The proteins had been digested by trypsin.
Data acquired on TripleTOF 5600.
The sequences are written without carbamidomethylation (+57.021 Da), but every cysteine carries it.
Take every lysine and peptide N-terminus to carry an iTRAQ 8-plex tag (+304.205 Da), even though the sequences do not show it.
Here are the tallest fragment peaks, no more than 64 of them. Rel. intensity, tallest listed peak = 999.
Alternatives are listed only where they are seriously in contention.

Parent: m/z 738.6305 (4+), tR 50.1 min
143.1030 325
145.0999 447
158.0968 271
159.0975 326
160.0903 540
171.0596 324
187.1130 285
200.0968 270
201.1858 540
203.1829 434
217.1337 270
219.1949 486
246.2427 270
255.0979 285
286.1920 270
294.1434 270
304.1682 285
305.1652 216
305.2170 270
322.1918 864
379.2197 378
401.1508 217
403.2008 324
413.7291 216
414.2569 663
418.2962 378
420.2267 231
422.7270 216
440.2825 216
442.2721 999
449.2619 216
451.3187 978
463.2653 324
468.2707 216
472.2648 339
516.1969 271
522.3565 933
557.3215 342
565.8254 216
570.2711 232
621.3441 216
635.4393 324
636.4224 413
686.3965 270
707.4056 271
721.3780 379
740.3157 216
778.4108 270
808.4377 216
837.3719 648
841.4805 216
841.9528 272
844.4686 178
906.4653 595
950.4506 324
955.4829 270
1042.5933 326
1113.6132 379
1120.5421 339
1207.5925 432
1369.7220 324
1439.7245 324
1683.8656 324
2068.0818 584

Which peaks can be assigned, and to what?
y2-NH3	305.1652
y2	322.1918
b4^2	379.2197
b5-H2O^2	413.7291
b5^2	422.7270
b1	442.2721
b6-H2O^2	463.2653
b6^2	472.2648
b8^2	557.3215
b9^2	621.3441
b3	686.3965
y6	740.3157
y7	837.3719
b5	844.4686
y8	950.4506
y17^2	955.4829
b7	1042.5933
y10	1120.5421
y11	1207.5925

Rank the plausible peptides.
HPFASVVAQEVFQSGIIPSDTDFR (99%)

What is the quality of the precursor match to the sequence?
Taking 738.6356 as the calculated m/z, the error equals -6.9 ppm.

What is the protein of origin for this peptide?
Endoplasmic reticulum metallopeptidase 1 (Ermp1, Q3UVK0), residues 302 to 325.

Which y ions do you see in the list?
y2, y6, y7, y8, y10, y11 and y17.

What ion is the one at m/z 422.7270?
m/z 422.7270: b5^2, the first 5 residues (HPFAS), charge 2+.